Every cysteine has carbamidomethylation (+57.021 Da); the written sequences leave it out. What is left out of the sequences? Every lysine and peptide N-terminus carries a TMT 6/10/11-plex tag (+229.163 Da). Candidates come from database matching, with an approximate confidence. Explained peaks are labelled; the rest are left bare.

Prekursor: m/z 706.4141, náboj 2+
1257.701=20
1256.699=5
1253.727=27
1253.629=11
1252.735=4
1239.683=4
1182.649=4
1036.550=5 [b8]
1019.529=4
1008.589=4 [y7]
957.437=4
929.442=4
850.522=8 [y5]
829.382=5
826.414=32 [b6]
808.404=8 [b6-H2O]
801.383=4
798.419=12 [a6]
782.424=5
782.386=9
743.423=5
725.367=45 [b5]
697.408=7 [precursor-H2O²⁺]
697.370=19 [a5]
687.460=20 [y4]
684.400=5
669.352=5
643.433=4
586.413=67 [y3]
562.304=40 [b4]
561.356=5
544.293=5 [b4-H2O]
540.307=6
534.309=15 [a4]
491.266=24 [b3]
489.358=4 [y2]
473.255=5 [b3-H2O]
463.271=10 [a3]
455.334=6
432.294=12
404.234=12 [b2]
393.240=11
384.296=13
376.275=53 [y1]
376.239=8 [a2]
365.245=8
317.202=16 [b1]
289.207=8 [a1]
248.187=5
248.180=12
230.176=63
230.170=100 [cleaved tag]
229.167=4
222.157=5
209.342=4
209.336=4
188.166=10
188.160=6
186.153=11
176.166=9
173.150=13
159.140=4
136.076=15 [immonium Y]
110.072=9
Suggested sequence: SSSAYTPLK, 99%
Modified residues: only the fixed ones
Molecular formula: C58[13C]8H108N12[15N]2O19
Error: +0.9 ppm
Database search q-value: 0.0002
Species: Homo sapiens
Measured neutral mass: 1410.814 Da
Order not fixed by the main ion series: none

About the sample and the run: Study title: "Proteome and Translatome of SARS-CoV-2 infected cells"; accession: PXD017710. The material is from Homo sapiens. Conditions of this sample: run type: fraction series; material: cells; fraction: 5. Protease: trypsin. Instrument used: Q Exactive HF. Fragmentation used: HCD.